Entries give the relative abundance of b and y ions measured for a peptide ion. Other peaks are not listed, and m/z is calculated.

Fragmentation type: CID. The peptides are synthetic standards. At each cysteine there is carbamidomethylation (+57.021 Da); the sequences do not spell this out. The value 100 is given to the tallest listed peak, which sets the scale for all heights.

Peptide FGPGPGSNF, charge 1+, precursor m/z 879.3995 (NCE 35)
513.246   2.0 b6
521.235   22.0 y5
578.257   4.0 y6
600.278   3.0 b7
675.310   100.0 y7
714.321   6.0 b8
732.331   6.0 y8

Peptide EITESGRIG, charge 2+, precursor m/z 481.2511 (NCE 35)
189.123   12.9 y2
201.627   1.6 y4^2+
243.134   21.0 b2
245.143   1.6 y5^2+
309.664   3.2 y6^2+
344.182   3.2 b3
345.224   9.7 y3
360.188   51.6 y7^2+
387.193   8.1 b7^2+
402.246   69.3 y4
416.730   4.8 y8^2+
443.735   17.7 b8^2+
473.224   95.2 b4
489.278   100.0 y5
560.256   6.5 b5
617.278   1.6 b6
618.321   29.0 y6
719.368   61.3 y7
773.379   6.5 b7

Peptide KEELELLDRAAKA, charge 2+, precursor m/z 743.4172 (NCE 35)
218.150   1.0 y2
289.187   2.0 y3
360.224   2.0 y4
371.703   1.0 b6^2+
428.245   2.0 b7^2+
500.271   3.0 b4
516.325   29.0 y5
563.809   2.0 b9^2+
599.327   4.0 b10^2+
614.848   5.0 y11^2+
629.314   6.0 b5
631.352   14.0 y6
634.846   30.0 b11^2+
679.370   3.0 y12^2+
698.893   100.0 b12^2+
855.482   8.0 b7
857.520   13.0 y8
970.509   22.0 b8
986.563   10.0 y9
1126.610   5.0 b9
1197.647   7.0 b10
1268.684   25.0 b11

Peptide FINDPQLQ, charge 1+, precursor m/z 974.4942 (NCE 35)
485.272   33.0 y4
490.230   3.0 b4
600.299   6.0 y5
714.342   8.0 y6
715.341   16.0 b6
827.426   2.0 y7
828.425   100.0 b7

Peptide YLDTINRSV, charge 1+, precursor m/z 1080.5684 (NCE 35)
392.182   1.0 b3
475.262   3.0 y4
493.229   2.0 b4
588.346   4.0 y5
606.313   1.0 b5
689.394   100.0 y6
804.421   6.0 y7
876.457   15.0 b7
963.489   6.0 b8

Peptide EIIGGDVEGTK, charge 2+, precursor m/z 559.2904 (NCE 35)
243.134   16.0 b2
248.160   2.0 y2
305.182   8.0 y3
324.664   1.0 y6^2+
353.174   1.0 y7^2+
356.218   7.0 b3
381.685   7.0 y8^2+
413.239   6.0 b4
434.225   10.0 y4
438.227   100.0 y9^2+
470.261   4.0 b5
494.769   7.0 y10^2+
533.293   17.0 y5
585.288   3.0 b6
648.320   20.0 y6
684.356   8.0 b7
705.341   18.0 y7
762.363   82.0 y8
813.399   2.0 b8
870.420   1.0 b9
875.447   35.0 y9
971.468   4.0 b10
988.531   1.0 y10

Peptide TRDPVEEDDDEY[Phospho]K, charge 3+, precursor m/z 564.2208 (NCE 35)
187.095   6.0 b3^2+
195.575   2.0 y2^2+
235.622   7.0 b4^2+
258.156   14.0 b2
260.096   4.0 y3^2+
285.156   17.0 b5^2+
317.610   6.0 y4^2+
349.677   46.0 b6^2+
373.183   27.0 b3
375.123   15.0 y5^2+
390.142   38.0 y2
414.198   38.0 b7^2+
432.637   27.0 y6^2+
470.236   73.0 b4
471.712   86.0 b8^2+
497.158   72.0 y7^2+
519.185   40.0 y3
529.225   78.0 b9^2+
569.304   64.0 b5
586.739   28.0 b10^2+
611.213   5.0 y9^2+
634.212   48.0 y4
651.260   16.0 b11^2+
659.740   9.0 y10^2+
698.347   81.0 b6
717.253   12.0 y11^2+
749.239   57.0 y5
772.775   7.0 b12^2+
795.304   6.0 y12^2+
827.389   17.0 b7
864.266   100.0 y6
942.416   13.0 b8
993.308   29.0 y7
1122.351   8.0 y8

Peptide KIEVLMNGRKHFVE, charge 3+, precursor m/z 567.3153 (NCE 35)
242.186   2.0 b2
247.129   5.0 y2
371.229   2.0 b3
394.197   1.0 y3
414.736   1.0 b7^2+
443.247   2.0 b8^2+
470.297   3.0 b4
493.762   7.0 y8^2+
521.297   2.0 b9^2+
531.256   10.0 y4
559.282   12.0 y9^2+
583.381   2.0 b5
585.345   10.0 b10^2+
615.824   5.0 y10^2+
653.874   3.0 b11^2+
659.351   1.0 y5
665.358   16.0 y11^2+
714.422   2.0 b6
727.408   13.0 b12^2+
729.880   88.0 y12^2+
776.943   12.0 b13^2+
786.422   100.0 y13^2+
872.474   1.0 y7
986.517   6.0 y8
1041.587   2.0 b9

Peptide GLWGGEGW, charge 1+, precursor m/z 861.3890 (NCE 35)
262.119   6.0 y2
357.192   3.0 b3
391.161   3.0 y3
414.214   9.0 b4
448.183   6.0 y4
471.235   15.0 b5
505.204   30.0 y5
600.278   73.0 b6
657.299   65.0 b7
691.283   100.0 y6
804.367   3.0 y7